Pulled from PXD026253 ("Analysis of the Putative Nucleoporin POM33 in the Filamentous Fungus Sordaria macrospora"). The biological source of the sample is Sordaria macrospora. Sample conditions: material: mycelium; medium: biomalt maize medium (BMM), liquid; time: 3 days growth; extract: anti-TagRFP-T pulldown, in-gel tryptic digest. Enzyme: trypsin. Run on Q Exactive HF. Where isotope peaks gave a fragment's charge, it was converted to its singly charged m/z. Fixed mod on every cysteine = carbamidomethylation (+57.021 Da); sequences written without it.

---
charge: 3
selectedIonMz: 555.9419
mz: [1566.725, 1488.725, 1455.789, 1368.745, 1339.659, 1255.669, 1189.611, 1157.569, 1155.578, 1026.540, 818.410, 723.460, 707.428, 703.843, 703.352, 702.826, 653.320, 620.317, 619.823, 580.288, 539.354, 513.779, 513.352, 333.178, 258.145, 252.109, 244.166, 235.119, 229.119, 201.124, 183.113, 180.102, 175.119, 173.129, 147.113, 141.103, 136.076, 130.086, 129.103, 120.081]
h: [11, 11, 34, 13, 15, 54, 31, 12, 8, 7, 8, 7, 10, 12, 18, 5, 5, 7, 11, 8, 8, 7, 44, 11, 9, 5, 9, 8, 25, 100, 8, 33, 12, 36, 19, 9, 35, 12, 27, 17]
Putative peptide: IM(+15.99)TDYGFDGHPLRK
Confidence: fairly high, 90%
Other possibilities: -
Chemical formula: C74H112N20O22S
Bond coverage: 6 of 13
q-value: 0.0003
Protein: NADH:ubiquinone oxidoreductase 30kDa subunit domain-containing protein (SMACR_00656, A0A8S8ZT10)
Location: 207-220
Taxon: Sordaria macrospora
Residues whose order the peaks leave open: I1-M2, T3-D4, G6-D8, G9-H10, P11-R13
Fragment annotation: 513.35 = y4+; 136.08 = Imm-Y; 1189.61 = y10+; 129.10 = y1-H2O+; 147.11 = y1+; 703.35 = y12++; 120.08 = Imm-F; 130.09 = y1-NH3+; 1488.73 = y13-CH4SO+; 707.43 = y6+; 513.78 = y9++; 1026.54 = y9+